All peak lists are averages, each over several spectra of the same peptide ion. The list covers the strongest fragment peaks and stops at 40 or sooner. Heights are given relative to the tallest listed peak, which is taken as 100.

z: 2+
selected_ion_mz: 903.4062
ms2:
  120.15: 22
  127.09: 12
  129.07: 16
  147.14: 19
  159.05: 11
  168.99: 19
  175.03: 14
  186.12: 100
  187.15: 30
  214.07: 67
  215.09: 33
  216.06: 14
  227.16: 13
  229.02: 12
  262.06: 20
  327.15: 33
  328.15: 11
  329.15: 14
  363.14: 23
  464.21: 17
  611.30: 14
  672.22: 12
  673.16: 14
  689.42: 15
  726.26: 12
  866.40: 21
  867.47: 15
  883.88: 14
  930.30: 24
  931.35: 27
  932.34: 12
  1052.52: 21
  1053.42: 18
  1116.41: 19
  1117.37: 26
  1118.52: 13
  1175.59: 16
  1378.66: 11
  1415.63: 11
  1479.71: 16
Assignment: NVLTN(deam)FWGM(ox)N(deam)FTTDK 95%
Calculated monoisotopic mass: 1804.7978 Da | Share of listed intensity explained: 56%
Marked peaks: {"186.12": "a2", "214.07": "b2", "327.15": "b3", "930.30": "y8", "363.14": "y3", "120.15": "imm. F", "262.06": "y2", "147.14": "y1", "1116.41": "y9", "464.21": "y4", "129.07": "y1-H2O", "1479.71": "y12", "673.16": "b6-NH3", "611.30": "y5", "672.22": "b6-H2O", "726.26": "y6", "159.05": "imm. W", "1378.66": "y11", "1415.63": "a12"}

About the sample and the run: Species: Zea mays. Fragmented using HCD. Fragment masses are of low resolution, good to about 0.5 m/z.